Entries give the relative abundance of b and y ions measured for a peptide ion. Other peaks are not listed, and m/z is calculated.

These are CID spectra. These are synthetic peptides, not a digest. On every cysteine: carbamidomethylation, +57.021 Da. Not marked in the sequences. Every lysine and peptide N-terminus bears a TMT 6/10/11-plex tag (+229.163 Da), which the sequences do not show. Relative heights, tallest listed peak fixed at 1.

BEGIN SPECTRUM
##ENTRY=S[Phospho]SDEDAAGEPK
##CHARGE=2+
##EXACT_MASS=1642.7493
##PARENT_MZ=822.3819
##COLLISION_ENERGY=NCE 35
# | m/z | Intensität | Zuordnung
:-: | :-: | :-: | :-:
1 | 376.276 | 0.08 | y1
2 | 397.169 | 0.05 | b1
3 | 473.328 | 1.00 | y2
4 | 580.785 | 0.01 | y9 2+
5 | 599.228 | 0.20 | b3
6 | 602.371 | 0.06 | y3
7 | 659.393 | 0.28 | y4
8 | 728.270 | 0.29 | b4
9 | 730.430 | 0.20 | y5
10 | 801.467 | 0.69 | y6
11 | 843.297 | 0.41 | b5
12 | 914.334 | 0.12 | b6
13 | 916.494 | 0.14 | y7
14 | 985.371 | 0.15 | b7
15 | 1042.393 | 0.05 | b8
16 | 1045.536 | 0.29 | y8
17 | 1160.563 | 0.04 | y9
18 | 1171.435 | 0.47 | b9
19 | 1247.595 | 0.11 | y10
END SPECTRUM

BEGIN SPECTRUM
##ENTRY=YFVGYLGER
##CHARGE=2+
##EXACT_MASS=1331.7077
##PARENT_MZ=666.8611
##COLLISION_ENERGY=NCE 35
# | m/z | Intensität | Zuordnung
:-: | :-: | :-: | :-:
1 | 304.162 | 0.02 | y2
2 | 361.183 | 0.05 | y3
3 | 393.234 | 0.48 | b1
4 | 474.267 | 0.09 | y4
5 | 540.302 | 0.57 | b2
6 | 637.330 | 0.10 | y5
7 | 639.370 | 0.50 | b3
8 | 694.352 | 0.52 | y6
9 | 696.392 | 0.39 | b4
10 | 793.420 | 0.47 | y7
11 | 859.455 | 0.80 | b5
12 | 940.489 | 1.00 | y8
13 | 972.539 | 0.60 | b6
14 | 1029.561 | 0.24 | b7
15 | 1158.603 | 0.67 | b8
END SPECTRUM

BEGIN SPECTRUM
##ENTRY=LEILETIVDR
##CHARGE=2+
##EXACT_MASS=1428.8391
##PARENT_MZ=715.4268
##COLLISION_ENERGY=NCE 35
# | m/z | Intensität | Zuordnung
:-: | :-: | :-: | :-:
1 | 290.146 | 0.02 | y2
2 | 343.254 | 0.29 | b1
3 | 389.214 | 0.03 | y3
4 | 472.297 | 0.58 | b2
5 | 502.298 | 0.09 | y4
6 | 544.303 | 0.02 | y9 2+
7 | 585.381 | 0.42 | b3
8 | 603.346 | 0.69 | y5
9 | 698.465 | 0.46 | b4
10 | 732.389 | 0.16 | y6
11 | 827.508 | 0.76 | b5
12 | 845.473 | 0.32 | y7
13 | 928.555 | 0.35 | b6
14 | 958.557 | 0.59 | y8
15 | 1041.639 | 0.20 | b7
16 | 1087.599 | 0.61 | y9
17 | 1140.708 | 0.16 | b8
18 | 1255.735 | 1.00 | b9
END SPECTRUM

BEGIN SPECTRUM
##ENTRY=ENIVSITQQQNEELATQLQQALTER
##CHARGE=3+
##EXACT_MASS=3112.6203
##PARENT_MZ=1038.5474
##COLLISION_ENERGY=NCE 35
# | m/z | Intensität | Zuordnung
:-: | :-: | :-: | :-:
1 | 304.162 | 0.04 | y2
2 | 359.213 | 0.04 | b1
3 | 405.209 | 0.35 | y3
4 | 473.256 | 0.26 | b2
5 | 518.293 | 0.24 | y4
6 | 543.799 | 0.04 | y9 2+
7 | 586.340 | 0.22 | b3
8 | 589.330 | 0.39 | y5
9 | 594.323 | 0.04 | y10 2+
10 | 629.841 | 0.07 | y11 2+
11 | 685.408 | 0.78 | b4
12 | 686.383 | 0.28 | y12 2+
13 | 717.389 | 0.50 | y6
14 | 750.904 | 0.13 | y13 2+
15 | 772.440 | 0.20 | b5
16 | 815.426 | 0.11 | y14 2+
17 | 845.448 | 0.61 | y7
18 | 885.524 | 1.00 | b6
19 | 936.477 | 0.17 | y16 2+
20 | 958.532 | 0.74 | y8
21 | 986.572 | 0.35 | b7
22 | 1000.506 | 0.17 | y17 2+
23 | 1064.535 | 0.02 | y18 2+
24 | 1086.590 | 0.37 | y9
25 | 1114.631 | 0.52 | b8
26 | 1171.601 | 0.15 | y20 2+
27 | 1187.638 | 0.67 | y10
28 | 1215.117 | 0.13 | y21 2+
29 | 1242.689 | 0.30 | b9
30 | 1258.675 | 0.37 | y11
31 | 1264.651 | 0.20 | y22 2+
32 | 1321.193 | 0.07 | y23 2+
33 | 1370.748 | 0.26 | b10
34 | 1371.759 | 0.28 | y12
35 | 1378.215 | 0.04 | y24 2+
36 | 1484.791 | 0.11 | b11
37 | 1500.802 | 0.09 | y13
38 | 1613.833 | 0.11 | b12
39 | 1629.844 | 0.04 | y14
40 | 1742.876 | 0.09 | b13
41 | 1743.887 | 0.09 | y15
42 | 1855.960 | 0.11 | b14
43 | 1926.997 | 0.09 | b15
END SPECTRUM

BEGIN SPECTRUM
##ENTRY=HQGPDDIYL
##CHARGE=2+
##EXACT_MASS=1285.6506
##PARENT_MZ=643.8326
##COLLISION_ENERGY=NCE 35
# | m/z | Intensität | Zuordnung
:-: | :-: | :-: | :-:
1 | 295.165 | 0.08 | y2
2 | 367.229 | 0.05 | b1
3 | 382.698 | 0.05 | b5 2+
4 | 440.212 | 0.93 | b6 2+
5 | 495.288 | 0.06 | b2
6 | 496.754 | 1.00 | b7 2+
7 | 552.309 | 0.03 | b3
8 | 578.285 | 0.76 | b8 2+
9 | 735.356 | 0.01 | y6
10 | 764.389 | 0.05 | b5
11 | 792.377 | 0.02 | y7
12 | 879.416 | 0.09 | b6
13 | 920.436 | 0.02 | y8
14 | 992.500 | 0.19 | b7
END SPECTRUM

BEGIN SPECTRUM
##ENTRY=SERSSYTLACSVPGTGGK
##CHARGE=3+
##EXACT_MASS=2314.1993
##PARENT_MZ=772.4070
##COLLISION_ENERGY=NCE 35
# | m/z | Intensität | Zuordnung
:-: | :-: | :-: | :-:
1 | 373.224 | 0.15 | y6 2+
2 | 376.276 | 0.04 | y1
3 | 422.758 | 0.01 | y7 2+
4 | 433.297 | 0.03 | y2
5 | 490.319 | 0.07 | y3
6 | 577.306 | 0.03 | b8 2+
7 | 591.366 | 0.05 | y4
8 | 602.346 | 0.01 | b3
9 | 612.825 | 0.09 | b9 2+
10 | 648.388 | 0.07 | y5
11 | 688.874 | 0.01 | y12 2+
12 | 689.378 | 0.02 | b4
13 | 692.840 | 0.12 | b10 2+
14 | 736.356 | 1.00 | b11 2+
15 | 745.441 | 0.92 | y6
16 | 785.890 | 0.59 | b12 2+
17 | 834.417 | 0.03 | b13 2+
18 | 844.509 | 0.03 | y7
19 | 857.438 | 0.01 | y15 2+
20 | 862.927 | 0.04 | b14 2+
21 | 913.451 | 0.06 | b15 2+
22 | 931.541 | 0.03 | y8
23 | 939.473 | 0.01 | b6
24 | 941.962 | 0.02 | b16 2+
25 | 970.473 | 0.02 | b17 2+
26 | 1040.521 | 0.01 | b7
27 | 1091.572 | 0.02 | y9
28 | 1153.605 | 0.02 | b8
29 | 1224.642 | 0.03 | b9
30 | 1570.773 | 0.10 | b12
END SPECTRUM

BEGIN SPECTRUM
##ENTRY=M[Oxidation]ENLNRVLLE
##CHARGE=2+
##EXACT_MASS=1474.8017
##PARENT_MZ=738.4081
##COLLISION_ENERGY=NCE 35
# | m/z | Intensität | Zuordnung
:-: | :-: | :-: | :-:
1 | 261.145 | 0.03 | y2
2 | 377.206 | 0.04 | b1
3 | 473.297 | 0.01 | y4
4 | 485.788 | 0.01 | y8 2+
5 | 502.263 | 0.08 | b6 2+
6 | 506.248 | 0.13 | b2
7 | 551.797 | 0.16 | b7 2+
8 | 608.339 | 0.32 | b8 2+
9 | 620.291 | 0.05 | b3
10 | 629.398 | 0.05 | y5
11 | 664.882 | 1.00 | b9 2+
12 | 743.441 | 0.05 | y6
13 | 847.418 | 0.03 | b5
14 | 856.525 | 0.05 | y7
15 | 970.568 | 0.24 | y8
16 | 1003.519 | 0.01 | b6
17 | 1099.611 | 0.12 | y9
18 | 1102.588 | 0.02 | b7
19 | 1215.672 | 0.03 | b8
END SPECTRUM

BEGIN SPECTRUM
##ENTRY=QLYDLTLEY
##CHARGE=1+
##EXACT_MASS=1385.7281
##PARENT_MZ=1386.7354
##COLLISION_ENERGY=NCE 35
# | m/z | Intensität | Zuordnung
:-: | :-: | :-: | :-:
1 | 471.313 | 0.08 | b2
2 | 634.376 | 0.12 | b3
3 | 749.403 | 0.77 | b4
4 | 862.487 | 0.38 | b5
5 | 963.535 | 0.47 | b6
6 | 1076.619 | 0.36 | b7
7 | 1205.661 | 1.00 | b8
END SPECTRUM

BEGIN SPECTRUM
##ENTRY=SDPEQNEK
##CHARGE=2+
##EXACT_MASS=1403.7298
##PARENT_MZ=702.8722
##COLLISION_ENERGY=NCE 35
# | m/z | Intensität | Zuordnung
:-: | :-: | :-: | :-:
1 | 317.202 | 0.05 | b1
2 | 376.276 | 0.11 | y1
3 | 432.229 | 0.86 | b2
4 | 487.261 | 0.02 | y6 2+
5 | 505.318 | 0.03 | y2
6 | 529.282 | 0.01 | b3
7 | 619.361 | 0.06 | y3
8 | 658.325 | 0.16 | b4
9 | 747.420 | 0.06 | y4
10 | 786.383 | 0.03 | b5
11 | 876.462 | 0.01 | y5
12 | 900.426 | 0.03 | b6
13 | 973.515 | 1.00 | y6
14 | 1029.469 | 0.05 | b7
15 | 1088.542 | 0.02 | y7
END SPECTRUM

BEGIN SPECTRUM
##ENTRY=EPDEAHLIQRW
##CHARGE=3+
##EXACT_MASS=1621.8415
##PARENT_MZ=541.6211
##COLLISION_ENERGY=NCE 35
# | m/z | Intensität | Zuordnung
:-: | :-: | :-: | :-:
1 | 359.213 | 0.07 | b1
2 | 361.198 | 0.05 | y2
3 | 426.746 | 0.26 | y6 2+
4 | 454.719 | 1.00 | b6 2+
5 | 462.264 | 0.29 | y7 2+
6 | 489.257 | 0.19 | y3
7 | 511.261 | 0.25 | b7 2+
8 | 526.785 | 0.15 | y8 2+
9 | 567.803 | 0.06 | b8 2+
10 | 571.292 | 0.37 | b3
11 | 602.341 | 0.61 | y4
12 | 631.833 | 0.05 | b9 2+
13 | 632.825 | 0.10 | y10 2+
14 | 700.335 | 0.36 | b4
15 | 709.883 | 0.02 | b10 2+
16 | 715.425 | 0.55 | y5
17 | 771.372 | 0.53 | b5
18 | 852.484 | 0.04 | y6
19 | 908.431 | 0.02 | b6
END SPECTRUM

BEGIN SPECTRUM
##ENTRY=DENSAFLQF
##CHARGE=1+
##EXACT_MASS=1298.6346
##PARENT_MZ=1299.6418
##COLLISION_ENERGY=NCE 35
# | m/z | Intensität | Zuordnung
:-: | :-: | :-: | :-:
1 | 474.240 | 0.05 | b2
2 | 588.283 | 0.09 | b3
3 | 675.315 | 0.16 | b4
4 | 746.352 | 0.38 | b5
5 | 893.420 | 0.83 | b6
6 | 1006.504 | 0.84 | b7
7 | 1134.563 | 1.00 | b8
END SPECTRUM